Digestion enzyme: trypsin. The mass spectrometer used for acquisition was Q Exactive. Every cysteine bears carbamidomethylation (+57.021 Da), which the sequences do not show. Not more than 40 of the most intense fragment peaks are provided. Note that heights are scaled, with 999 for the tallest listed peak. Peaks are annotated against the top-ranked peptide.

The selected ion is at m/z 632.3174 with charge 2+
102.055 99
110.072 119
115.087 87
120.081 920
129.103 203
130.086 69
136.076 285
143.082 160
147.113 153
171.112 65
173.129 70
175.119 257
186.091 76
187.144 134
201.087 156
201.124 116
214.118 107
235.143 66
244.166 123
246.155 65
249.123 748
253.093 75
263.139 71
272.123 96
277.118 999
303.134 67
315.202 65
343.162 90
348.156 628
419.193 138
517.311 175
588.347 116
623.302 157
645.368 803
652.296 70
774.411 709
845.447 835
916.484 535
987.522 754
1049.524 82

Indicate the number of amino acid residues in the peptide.
Residues: 13.

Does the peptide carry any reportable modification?
No.

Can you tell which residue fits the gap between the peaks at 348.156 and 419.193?
The interval measures 71.037 and matches alanine (A), residue mass 71.037.

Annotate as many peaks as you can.
175.119: y1 +R; 246.155: y2 +A; 517.311: y5 +SAL; 588.347: y6 +A; 645.368: y7 +G; 774.411: y8 +E; 845.447: y9 +A; 916.484: y10 +A; 987.522: y11 +A; 277.118: b2 +FE; 348.156: b3 +A; 419.193: b4 +A; 249.123: a2; 115.087: internal AA-28; 143.082: internal AA; 201.087: internal EA; 214.118: internal AAA; 272.123: internal EAA; 343.162: internal EAAA; 102.055: Imm-E; 120.081: Imm-F

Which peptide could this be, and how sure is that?
FEAAAEGASALAR
ID confidence: very strong, 99%

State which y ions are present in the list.
y1, y2, y5, y6, y7, y8, y9, y10 and y11.

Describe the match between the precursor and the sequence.
Taking 632.3200 as the calculated m/z, the error equals -4.2 ppm.

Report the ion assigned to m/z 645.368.
The annotation at m/z 645.368 is y7, which stands for the last 7 residues (GASALAR), charge 1+.